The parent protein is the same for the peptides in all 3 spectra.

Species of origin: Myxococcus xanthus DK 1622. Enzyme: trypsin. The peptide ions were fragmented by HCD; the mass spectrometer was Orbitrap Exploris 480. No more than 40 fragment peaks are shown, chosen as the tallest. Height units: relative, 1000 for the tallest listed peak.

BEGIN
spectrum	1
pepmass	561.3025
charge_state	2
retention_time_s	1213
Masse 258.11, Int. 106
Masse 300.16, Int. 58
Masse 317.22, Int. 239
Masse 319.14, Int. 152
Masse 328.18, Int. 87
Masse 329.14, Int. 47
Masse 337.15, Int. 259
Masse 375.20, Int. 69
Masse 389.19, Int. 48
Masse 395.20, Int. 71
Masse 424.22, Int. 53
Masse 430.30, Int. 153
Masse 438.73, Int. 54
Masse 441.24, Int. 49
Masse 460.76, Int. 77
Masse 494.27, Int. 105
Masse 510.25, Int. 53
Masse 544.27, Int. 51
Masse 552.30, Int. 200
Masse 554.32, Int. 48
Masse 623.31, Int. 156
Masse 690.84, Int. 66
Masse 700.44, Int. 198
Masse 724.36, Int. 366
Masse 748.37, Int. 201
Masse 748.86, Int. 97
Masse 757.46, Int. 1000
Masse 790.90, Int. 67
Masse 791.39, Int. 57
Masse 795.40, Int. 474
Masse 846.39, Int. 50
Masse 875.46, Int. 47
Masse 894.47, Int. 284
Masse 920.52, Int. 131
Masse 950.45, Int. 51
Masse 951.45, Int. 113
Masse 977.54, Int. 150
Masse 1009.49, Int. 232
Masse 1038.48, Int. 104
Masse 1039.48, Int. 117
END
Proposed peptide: GSGYGGNVLLGK
Assignment confidence: very strong
Peak identities:
ion	m/z
y(3)	317.22
y(4)	430.30
y(9)++	460.76
p-H2O++	552.30
y(7)	700.44
y(8)	757.46
y(9)	920.52
y(10)	977.54

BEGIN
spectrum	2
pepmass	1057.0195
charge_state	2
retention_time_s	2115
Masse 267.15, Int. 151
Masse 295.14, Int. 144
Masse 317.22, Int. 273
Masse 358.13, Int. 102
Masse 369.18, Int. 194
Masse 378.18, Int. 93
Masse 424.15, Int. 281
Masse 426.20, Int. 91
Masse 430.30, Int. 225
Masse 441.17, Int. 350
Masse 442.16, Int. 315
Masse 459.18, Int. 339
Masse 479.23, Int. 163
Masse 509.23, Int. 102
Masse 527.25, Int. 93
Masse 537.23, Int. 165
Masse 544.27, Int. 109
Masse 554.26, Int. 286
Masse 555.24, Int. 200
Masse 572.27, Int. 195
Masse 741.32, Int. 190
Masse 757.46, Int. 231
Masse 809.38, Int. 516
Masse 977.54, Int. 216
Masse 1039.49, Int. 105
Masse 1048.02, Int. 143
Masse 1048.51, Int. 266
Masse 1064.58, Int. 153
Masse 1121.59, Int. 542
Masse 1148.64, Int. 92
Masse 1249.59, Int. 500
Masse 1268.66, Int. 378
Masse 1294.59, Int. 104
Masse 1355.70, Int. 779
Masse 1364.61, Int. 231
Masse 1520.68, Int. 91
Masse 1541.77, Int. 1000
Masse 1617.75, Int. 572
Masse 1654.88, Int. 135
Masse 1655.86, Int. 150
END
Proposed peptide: QDNTIWSFGSGYGGNVLLGK
Assignment confidence: very strong
Peak identities:
ion	m/z
y(3)	317.22
b(3)	358.13
y(4)	430.30
b(4)-H2O	441.17
b(4)-NH3	442.16
b(4)	459.18
a(5)	544.27
b(5)-H2O	554.26
b(5)-NH3	555.24
b(5)	572.27
b(6)-NH3	741.32
y(8)	757.46
y(10)	977.54
p-H2O++	1048.02
p-NH3++	1048.51
y(11)	1064.58
y(12)	1121.59
y(13)	1268.66
y(14)	1355.70
y(15)	1541.77

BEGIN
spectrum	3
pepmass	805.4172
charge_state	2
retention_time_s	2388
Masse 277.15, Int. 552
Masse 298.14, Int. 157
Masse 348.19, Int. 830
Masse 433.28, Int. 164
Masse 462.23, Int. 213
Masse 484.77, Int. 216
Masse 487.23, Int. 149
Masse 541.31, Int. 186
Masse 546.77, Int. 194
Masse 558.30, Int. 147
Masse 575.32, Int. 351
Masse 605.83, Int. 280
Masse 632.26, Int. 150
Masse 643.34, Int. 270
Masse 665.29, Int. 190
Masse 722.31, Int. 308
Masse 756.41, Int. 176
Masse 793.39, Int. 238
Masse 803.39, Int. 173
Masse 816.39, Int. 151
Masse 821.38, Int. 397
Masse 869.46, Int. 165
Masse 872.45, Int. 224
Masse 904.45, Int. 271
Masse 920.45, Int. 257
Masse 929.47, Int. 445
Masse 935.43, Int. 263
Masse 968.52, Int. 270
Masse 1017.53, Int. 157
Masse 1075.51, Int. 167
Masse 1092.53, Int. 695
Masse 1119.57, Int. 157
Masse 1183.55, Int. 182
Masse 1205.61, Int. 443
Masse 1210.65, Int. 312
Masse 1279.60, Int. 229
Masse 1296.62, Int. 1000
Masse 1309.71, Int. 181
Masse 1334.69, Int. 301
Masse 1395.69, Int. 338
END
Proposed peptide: LYAINPEAGYFGVVP
Assignment confidence: very strong
Peak identities:
ion	m/z
b(2)	277.15
int PEA	298.14
b(3)	348.19
b(5)-NH3	558.30
b(5)	575.32
int PEAGYF	665.29
b(8)	872.45
y(9)-H2O	920.45
b(9)	929.47
b(10)-NH3	1075.51
b(10)	1092.53
b(12)-NH3	1279.60
b(12)	1296.62
b(13)	1395.69

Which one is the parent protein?
Phosphoenolpyruvate carboxykinase [GTP] (pckG, Q1DCV2).

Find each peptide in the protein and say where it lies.
QDNTIWSFGSGYGGNVLLGK (199-218), GSGYGGNVLLGK (207-218), LYAINPEAGYFGVVP (300-314).

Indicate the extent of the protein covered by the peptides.
Coverage 6% (35/597 residues).